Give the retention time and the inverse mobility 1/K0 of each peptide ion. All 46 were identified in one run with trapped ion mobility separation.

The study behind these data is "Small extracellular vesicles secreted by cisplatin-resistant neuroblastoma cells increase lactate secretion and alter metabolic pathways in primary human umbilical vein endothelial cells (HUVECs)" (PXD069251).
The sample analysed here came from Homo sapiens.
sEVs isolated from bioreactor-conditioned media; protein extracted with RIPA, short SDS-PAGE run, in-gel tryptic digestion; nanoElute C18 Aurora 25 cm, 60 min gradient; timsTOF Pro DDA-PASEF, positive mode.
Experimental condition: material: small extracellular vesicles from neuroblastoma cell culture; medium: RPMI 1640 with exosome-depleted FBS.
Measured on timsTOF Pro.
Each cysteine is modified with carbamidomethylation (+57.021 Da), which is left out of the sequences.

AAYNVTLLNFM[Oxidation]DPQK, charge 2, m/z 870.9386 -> 1/K0 1.073, RT 40.5 min
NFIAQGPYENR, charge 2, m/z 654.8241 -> 1/K0 0.937, RT 22.4 min
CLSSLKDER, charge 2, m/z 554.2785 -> 1/K0 0.898, RT 10.6 min
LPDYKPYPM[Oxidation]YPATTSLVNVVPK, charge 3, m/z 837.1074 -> 1/K0 0.965, RT 39.9 min
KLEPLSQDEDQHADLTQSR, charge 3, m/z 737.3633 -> 1/K0 0.939, RT 18.3 min
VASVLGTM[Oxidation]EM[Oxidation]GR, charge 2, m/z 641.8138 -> 1/K0 0.920, RT 16.8 min
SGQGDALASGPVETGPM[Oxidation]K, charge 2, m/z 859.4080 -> 1/K0 1.061, RT 18.6 min
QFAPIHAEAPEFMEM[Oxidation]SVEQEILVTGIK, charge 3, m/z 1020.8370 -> 1/K0 1.069, RT 52.5 min
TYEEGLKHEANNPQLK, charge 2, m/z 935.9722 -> 1/K0 1.151, RT 14.3 min
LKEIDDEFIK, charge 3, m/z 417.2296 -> 1/K0 0.770, RT 25.4 min
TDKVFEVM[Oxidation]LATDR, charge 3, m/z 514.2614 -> 1/K0 0.764, RT 27.4 min
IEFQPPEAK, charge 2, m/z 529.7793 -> 1/K0 0.823, RT 23.3 min
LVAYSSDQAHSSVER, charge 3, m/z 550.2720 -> 1/K0 0.838, RT 13.2 min
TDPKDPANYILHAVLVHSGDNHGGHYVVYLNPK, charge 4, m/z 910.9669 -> 1/K0 1.029, RT 40.7 min
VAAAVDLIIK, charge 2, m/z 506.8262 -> 1/K0 0.823, RT 35.1 min
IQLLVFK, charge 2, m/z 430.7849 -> 1/K0 0.776, RT 39.5 min
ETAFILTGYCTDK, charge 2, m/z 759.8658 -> 1/K0 0.994, RT 35.1 min
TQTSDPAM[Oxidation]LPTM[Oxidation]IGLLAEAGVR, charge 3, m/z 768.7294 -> 1/K0 0.972, RT 47.3 min
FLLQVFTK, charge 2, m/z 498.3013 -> 1/K0 0.833, RT 42.4 min
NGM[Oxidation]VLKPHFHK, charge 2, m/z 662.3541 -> 1/K0 0.945, RT 9.4 min
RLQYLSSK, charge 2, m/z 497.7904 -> 1/K0 0.846, RT 11.7 min
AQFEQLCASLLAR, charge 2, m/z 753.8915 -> 1/K0 1.027, RT 39.4 min
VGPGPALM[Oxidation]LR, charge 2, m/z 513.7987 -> 1/K0 0.853, RT 25.3 min
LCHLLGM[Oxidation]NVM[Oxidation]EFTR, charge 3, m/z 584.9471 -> 1/K0 0.823, RT 28.6 min
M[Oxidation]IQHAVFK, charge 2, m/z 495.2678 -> 1/K0 0.835, RT 11.3 min
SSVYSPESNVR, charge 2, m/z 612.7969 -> 1/K0 0.913, RT 15.0 min
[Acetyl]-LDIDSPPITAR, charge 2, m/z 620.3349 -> 1/K0 0.915, RT 36.5 min
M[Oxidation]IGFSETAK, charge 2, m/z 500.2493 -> 1/K0 0.838, RT 17.3 min
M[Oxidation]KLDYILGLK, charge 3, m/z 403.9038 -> 1/K0 0.741, RT 32.1 min
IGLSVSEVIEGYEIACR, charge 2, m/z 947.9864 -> 1/K0 1.123, RT 49.2 min
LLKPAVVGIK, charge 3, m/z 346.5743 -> 1/K0 0.716, RT 22.3 min
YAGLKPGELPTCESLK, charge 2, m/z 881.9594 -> 1/K0 1.102, RT 27.8 min
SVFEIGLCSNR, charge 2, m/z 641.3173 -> 1/K0 0.930, RT 34.0 min
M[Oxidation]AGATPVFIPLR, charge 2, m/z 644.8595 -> 1/K0 0.927, RT 37.6 min
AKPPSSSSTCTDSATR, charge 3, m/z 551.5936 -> 1/K0 0.767, RT 7.8 min
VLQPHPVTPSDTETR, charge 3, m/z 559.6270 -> 1/K0 0.801, RT 15.9 min
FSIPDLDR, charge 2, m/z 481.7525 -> 1/K0 0.800, RT 34.7 min
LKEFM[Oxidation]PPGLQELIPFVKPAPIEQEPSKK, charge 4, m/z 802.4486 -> 1/K0 1.030, RT 45.6 min
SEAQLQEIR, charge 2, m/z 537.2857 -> 1/K0 0.852, RT 16.5 min
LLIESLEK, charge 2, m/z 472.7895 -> 1/K0 0.833, RT 31.0 min
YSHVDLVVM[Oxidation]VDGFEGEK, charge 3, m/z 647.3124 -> 1/K0 0.856, RT 35.1 min
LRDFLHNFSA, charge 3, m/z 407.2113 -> 1/K0 0.711, RT 31.2 min
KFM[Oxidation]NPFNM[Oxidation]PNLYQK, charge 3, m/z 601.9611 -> 1/K0 0.854, RT 28.9 min
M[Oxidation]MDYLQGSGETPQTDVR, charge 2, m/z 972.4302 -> 1/K0 1.127, RT 25.7 min
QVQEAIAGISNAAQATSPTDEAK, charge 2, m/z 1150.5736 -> 1/K0 1.252, RT 30.5 min
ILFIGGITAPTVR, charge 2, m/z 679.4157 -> 1/K0 0.947, RT 45.4 min